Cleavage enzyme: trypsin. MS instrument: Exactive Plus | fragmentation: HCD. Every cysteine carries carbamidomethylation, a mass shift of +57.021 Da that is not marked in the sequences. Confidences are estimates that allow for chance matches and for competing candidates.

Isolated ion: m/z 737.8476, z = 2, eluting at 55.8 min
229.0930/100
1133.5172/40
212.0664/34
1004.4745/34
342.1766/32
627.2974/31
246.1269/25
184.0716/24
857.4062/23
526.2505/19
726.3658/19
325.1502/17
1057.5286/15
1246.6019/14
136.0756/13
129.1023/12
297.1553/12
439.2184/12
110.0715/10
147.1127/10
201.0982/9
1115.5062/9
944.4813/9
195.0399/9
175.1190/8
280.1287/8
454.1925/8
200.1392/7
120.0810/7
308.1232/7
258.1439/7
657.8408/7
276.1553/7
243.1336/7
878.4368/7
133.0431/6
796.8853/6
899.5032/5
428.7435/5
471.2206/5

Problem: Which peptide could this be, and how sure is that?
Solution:
1) NNIEFMVTSYEK (99%)

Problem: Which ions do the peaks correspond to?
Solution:
147.1127,y1 +K
276.1553,y2 +E
439.2184,y3 +Y
526.2505,y4 +S
627.2974,y5 +T
726.3658,y6 +V
857.4062,y7 +M
1004.4745,y8 +F
1133.5172,y9 +E
1246.6019,y10 +I
229.0930,b2 +NN
342.1766,b3 +I
471.2206,b4 +E
129.1023,y1-H2O
258.1439,y2-H2O
1115.5062,y9-H2O
212.0664,b2-NH3
325.1502,b3-NH3
454.1925,b4-NH3
201.0982,a2
243.1336,IE internal
120.0810,F immonium
136.0756,Y immonium

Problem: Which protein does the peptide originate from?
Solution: Dissimilatory sulfite reductase beta subunit (Moth_1600, Q2RI33), residues 102 to 113 (other genes whose proteins hold it: 1).